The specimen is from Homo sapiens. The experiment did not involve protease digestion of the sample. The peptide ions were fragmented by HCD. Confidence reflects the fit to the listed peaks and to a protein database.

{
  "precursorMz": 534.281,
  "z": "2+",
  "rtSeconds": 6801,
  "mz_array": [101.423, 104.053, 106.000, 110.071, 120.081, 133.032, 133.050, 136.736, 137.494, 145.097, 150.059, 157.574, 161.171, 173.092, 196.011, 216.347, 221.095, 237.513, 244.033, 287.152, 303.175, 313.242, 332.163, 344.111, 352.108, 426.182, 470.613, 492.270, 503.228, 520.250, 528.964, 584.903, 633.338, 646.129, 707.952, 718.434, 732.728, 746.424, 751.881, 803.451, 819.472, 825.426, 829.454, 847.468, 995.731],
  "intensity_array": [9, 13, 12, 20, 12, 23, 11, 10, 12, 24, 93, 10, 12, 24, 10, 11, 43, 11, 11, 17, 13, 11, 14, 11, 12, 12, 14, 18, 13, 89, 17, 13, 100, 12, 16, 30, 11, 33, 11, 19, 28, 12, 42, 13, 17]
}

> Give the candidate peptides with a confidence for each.
FRTDLITAM, 99%

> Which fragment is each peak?
633.34 b(5), 150.06 y(1), 520.25 b(4), 221.10 y(2), 829.45 b(7)-H2O, 746.42 b(6), 819.47 a(7), 173.09 internal TA, 145.10 internal TA-CO, 287.15 b(2)-NH3, 104.05 imm. M, 503.23 b(4)-NH3, 847.47 b(7), 120.08 imm. F

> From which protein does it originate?
Protein Jade-1 (JADE1, Q6IE81), residues 48 to 56 (other genes whose proteins hold it: 1).